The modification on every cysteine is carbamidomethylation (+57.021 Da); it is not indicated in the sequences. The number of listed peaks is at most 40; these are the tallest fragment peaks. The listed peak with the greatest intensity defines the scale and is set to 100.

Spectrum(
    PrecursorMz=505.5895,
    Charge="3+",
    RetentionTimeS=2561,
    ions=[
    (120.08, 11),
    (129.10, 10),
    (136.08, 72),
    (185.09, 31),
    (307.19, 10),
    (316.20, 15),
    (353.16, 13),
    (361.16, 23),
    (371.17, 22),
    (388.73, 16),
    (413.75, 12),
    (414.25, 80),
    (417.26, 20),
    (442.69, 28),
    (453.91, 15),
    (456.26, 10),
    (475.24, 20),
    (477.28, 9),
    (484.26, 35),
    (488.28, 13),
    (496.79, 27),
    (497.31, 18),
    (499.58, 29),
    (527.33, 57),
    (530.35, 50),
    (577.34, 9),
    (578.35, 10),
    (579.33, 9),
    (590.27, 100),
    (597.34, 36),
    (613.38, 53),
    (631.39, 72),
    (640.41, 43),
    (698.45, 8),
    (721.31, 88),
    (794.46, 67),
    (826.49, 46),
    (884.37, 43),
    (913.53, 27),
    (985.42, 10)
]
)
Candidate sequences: {"RIFITYMDNWR": "99%"}
Theoretical neutral mass: 1513.7500 Da; Error: -2.2 ppm; Explained intensity: 57%; Residues whose order the peaks leave open: R1-F3, N9-R11
What each peak is: 120.08 is imm. F | 136.08 is imm. Y | 307.19 is b5-H2O 2+ | 316.20 is b5 2+ | 361.16 is y5 2+ | 388.73 is b6-H2O 2+ | 417.26 is b3 | 442.69 is y6 2+ | 475.24 is y3 | 499.58 is parent-H2O 3+ | 530.35 is b4 | 590.27 is y4 | 613.38 is b5-H2O | 631.39 is b5 | 721.31 is y5 | 794.46 is b6 | 884.37 is y6 | 985.42 is y7

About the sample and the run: These are HCD spectra. These are synthetic peptides, not a digest.